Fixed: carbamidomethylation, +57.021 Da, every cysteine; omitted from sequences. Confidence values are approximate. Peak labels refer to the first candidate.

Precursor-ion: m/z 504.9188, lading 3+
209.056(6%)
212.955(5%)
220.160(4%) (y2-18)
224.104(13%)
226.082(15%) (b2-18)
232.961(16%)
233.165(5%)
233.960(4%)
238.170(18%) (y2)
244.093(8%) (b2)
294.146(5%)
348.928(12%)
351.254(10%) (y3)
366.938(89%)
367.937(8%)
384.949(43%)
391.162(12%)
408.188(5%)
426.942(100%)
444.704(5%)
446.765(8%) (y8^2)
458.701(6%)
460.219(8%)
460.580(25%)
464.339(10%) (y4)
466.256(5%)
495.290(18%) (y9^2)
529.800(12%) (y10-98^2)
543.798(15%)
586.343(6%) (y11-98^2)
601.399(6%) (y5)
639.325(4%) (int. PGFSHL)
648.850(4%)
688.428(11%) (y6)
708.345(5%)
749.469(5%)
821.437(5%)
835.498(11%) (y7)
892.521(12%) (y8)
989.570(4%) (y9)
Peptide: ENLS[+79.9663]PGFSHLLSK[+4.0251], probability 0.99
Molecular formula: C64H98[2H]4N17O23P; Calculated monoisotopic mass: 1511.7323 Da; Mass error: +1.5 ppm; Share of listed intensity explained: 28%; Cleavages seen: 9 of 12; Protein match: M-phase phosphoprotein 9 (MPHOSPH9, Q99550); Position in protein: 991-1003; Measured neutral mass: 1511.735 Da; Residues the ladder does not order: E1-N2, L3-S4, S12-K13

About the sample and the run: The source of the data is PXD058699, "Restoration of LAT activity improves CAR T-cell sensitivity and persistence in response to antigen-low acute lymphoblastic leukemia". Sampled organism(s): Homo sapiens. Sample conditions: strain: Jurkat (CD22BBz CAR clone) co-incubated with NALM6; material: cells; time: 15 min co-incubation; extract: phosphopeptides (TiO2 and Fe-NTA enrichment); fraction: high pH fraction 6. Enzymatic digestion was performed using trypsin. Note that the data were acquired on Q Exactive HF-X with HCD fragmentation.